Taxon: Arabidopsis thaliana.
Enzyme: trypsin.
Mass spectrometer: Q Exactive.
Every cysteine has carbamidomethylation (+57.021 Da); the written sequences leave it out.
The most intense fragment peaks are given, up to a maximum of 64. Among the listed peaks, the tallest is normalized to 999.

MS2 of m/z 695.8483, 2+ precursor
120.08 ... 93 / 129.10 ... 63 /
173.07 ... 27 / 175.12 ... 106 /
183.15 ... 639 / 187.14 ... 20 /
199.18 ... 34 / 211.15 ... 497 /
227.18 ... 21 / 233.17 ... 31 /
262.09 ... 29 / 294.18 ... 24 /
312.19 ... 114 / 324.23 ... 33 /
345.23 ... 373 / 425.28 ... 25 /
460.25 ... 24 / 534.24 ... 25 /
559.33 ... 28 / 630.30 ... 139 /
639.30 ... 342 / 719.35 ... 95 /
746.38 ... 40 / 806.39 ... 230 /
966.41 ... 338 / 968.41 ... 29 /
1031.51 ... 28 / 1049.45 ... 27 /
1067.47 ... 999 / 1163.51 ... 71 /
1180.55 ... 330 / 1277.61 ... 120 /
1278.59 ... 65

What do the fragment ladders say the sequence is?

Neutral precursor mass: 1389.682 Da, from m/z 695.8483 at charge 2+.

y ions: C-terminus first, starting mass water plus a proton (19.018):
y1 175.12: +156.10 = R
y3 345.23: +170.11 = perhaps A + V, or G + L/I (order unknown)
y4 460.25: +115.02 = D
y5 559.33: +99.08 = V
y6 719.35: +160.02 = C(+57.02)
y7 806.39: +87.04 = S
y8 966.41: +160.02 = C(+57.02)
y9 1067.47: +101.06 = T
y10 1180.55: +113.08 = L/I
y11 1277.61: +97.06 = P
Interval from the last y ion to the full peptide (MH+): 113.08 = L/I

Beginning at a proton (1.007), read the b ions from the N-terminus:
b2 211.15: +210.14 = perhaps L/I + P (order unknown)
b3 324.23: +113.08 = L/I
b4 425.28: +101.05 = T

That gives LPLTCSCVD[gap 170.11]R; these steps do not settle the rest. Any L could be I.

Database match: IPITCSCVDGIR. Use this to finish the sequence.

GI accounts for the 170.11 gap (calc. 170.106).
The peptide's calculated mass is 1389.674 Da.

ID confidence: confident
Assigned peaks: {"y_1": 175.12, "y_3": 345.23, "y_4": 460.25, "y_5": 559.33, "y_6": 719.35, "y_7": 806.39, "y_8": 966.41, "y_9": 1067.47, "y_9^2": 534.24, "y_10": 1180.55, "y_11": 1277.61, "y_11^2": 639.30, "b_2": 211.15, "b_3": 324.23, "b_4": 425.28, "y_9-H2O": 1049.45, "y_10-NH3": 1163.51, "y_11-H2O^2": 630.30, "a_2": 183.15, "int. TC": 262.09, "int. PIT-H2O": 294.18, "int. PIT": 312.19}